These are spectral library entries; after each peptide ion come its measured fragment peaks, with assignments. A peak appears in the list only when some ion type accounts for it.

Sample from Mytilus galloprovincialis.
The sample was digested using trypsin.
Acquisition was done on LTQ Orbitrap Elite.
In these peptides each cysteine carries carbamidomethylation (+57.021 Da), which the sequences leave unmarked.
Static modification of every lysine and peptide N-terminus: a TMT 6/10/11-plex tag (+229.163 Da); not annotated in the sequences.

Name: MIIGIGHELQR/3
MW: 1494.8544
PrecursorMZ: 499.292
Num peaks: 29
110.071 71 immonium H
167.093 12 internal GH-CO
175.119 20 y1
195.088 18 internal GH
230.170 28 whole tag
242.149 3 internal LQ
267.109 7 internal HE
286.151 4 y2-NH3
303.178 5 y2
324.131 11 internal GHE
333.216 12 a1
361.211 53 b1
416.262 23 y3
437.212 6 internal IGHE
446.300 17 a2
474.295 100 b2
527.291 8 y4-H2O
545.305 57 y4
559.382 5 a3
587.380 33 b3
644.400 83 b4
682.364 20 y5
729.485 7 a5
739.384 49 y6
757.485 12 b5
814.506 33 b6
852.465 5 y7
909.494 27 y8
1022.568 10 y9
P(correct): 0.99

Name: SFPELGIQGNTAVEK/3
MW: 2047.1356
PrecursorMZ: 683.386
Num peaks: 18
101.070 10 immonium Q
120.081 20 immonium F
230.170 50 whole tag
317.202 5 b1
376.275 18 y1
436.273 8 a2
464.271 39 b2
505.320 40 y2
604.383 40 y3
662.370 13 a4
675.424 27 y4
690.364 84 b4
803.448 27 b5
842.458 11 b6-H2O
860.471 100 b6
945.562 10 a7
947.532 10 y7
973.554 16 b7
P(correct): 0.99

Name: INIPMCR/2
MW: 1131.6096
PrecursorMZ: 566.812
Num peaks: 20
112.087 4 immonium R-NH3
133.043 8 immonium C(cam)
158.093 7 y1-NH3
175.119 26 y1
230.170 100 whole tag
315.260 20 a1
318.123 19 y2-NH3
335.150 4 y2
343.254 16 b1
389.132 8 internal PMC
429.303 6 a2
449.164 8 y3-NH3
457.298 57 b2
542.386 26 a3
546.216 46 y4-NH3
563.243 41 y4
570.382 57 b3
676.326 6 y5
790.367 33 y6
798.467 7 b5
P(correct): 0.98

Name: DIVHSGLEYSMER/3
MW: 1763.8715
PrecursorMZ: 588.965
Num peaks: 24
102.055 9 immonium E
110.071 100 immonium H
112.087 3 immonium R-NH3
136.076 10 immonium Y
158.092 5 y1-NH3
175.119 17 y1
225.098 4 internal HS
230.170 56 whole tag
287.135 5 y2-NH3
304.163 4 y2
345.197 31 b1
430.287 17 a2
458.281 55 b2
522.233 12 y4
529.354 11 a3
557.350 76 b3
685.298 17 y5
796.328 3 y6-H2O
814.342 19 y6
838.458 3 b6
927.422 9 y7
984.442 22 y8
1071.479 41 y9
1208.528 4 y10
P(correct): 0.99

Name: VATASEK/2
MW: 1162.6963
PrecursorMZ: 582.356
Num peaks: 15
230.170 100 whole tag
301.244 22 a1
329.238 23 b1
376.275 34 y1
400.277 14 b2
473.326 4 a3
501.322 14 b3
505.317 8 y2
572.360 13 b4
592.351 15 y3
659.392 7 b5
663.387 21 y4
764.436 16 y5
788.431 11 b6
835.472 31 y6
P(correct): 0.99